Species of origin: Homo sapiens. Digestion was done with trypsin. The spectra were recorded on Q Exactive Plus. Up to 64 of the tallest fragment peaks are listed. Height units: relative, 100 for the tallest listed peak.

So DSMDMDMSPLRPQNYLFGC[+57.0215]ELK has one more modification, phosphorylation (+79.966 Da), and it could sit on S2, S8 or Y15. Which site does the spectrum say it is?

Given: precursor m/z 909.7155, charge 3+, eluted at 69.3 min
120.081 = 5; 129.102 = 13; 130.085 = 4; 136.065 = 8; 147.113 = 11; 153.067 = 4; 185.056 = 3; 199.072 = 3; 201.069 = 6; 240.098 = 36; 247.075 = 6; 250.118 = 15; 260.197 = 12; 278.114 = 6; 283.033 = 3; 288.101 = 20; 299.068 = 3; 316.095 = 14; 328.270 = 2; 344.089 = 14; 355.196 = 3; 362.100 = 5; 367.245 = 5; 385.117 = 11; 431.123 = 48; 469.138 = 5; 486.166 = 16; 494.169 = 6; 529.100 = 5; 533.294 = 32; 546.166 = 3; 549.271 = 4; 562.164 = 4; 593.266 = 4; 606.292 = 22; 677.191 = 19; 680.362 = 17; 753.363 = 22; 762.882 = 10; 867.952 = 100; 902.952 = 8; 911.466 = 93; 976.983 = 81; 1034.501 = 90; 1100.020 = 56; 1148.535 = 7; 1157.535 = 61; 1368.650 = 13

So it is S2: DS[+79.9663]MDMDMSPLRPQNYLFGC[+57.0215]ELK. It is S2, and not S8, that fits y15++ at 911.466, y16++ at 976.983 and y17++ at 1034.501. Modification at S2 explains y14++ at 867.952, y15++ at 911.466 and y17++ at 1034.501; modification at Y15 does not.

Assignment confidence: secure
Marked peaks: 120.081 imm(F); 129.102 y1-H2O+; 130.085 y1-NH3+; 147.113 y1+; 185.056 b2-H3PO4+; 247.075 int MD; 250.118 int NY-CO; 260.197 y2+; 278.114 int NY; 283.033 b2+; 316.095 b3-H3PO4+; 362.100 int DMD; 367.245 int PLR; 431.123 b4-H3PO4+; 494.169 int FGC[+57.0215]E; 529.100 b4+; 549.271 y4+; 562.164 b5-H3PO4+; 606.292 y5+; 677.191 b6-H3PO4+; 753.363 y6+; 762.882 y12++; 867.952 y14++; 902.952 y15-NH3++; 911.466 y15++; 976.983 y16++; 1034.501 y17++; 1100.020 y18++; 1148.535 y19-H2O++; 1157.535 y19++; 1368.650 y11+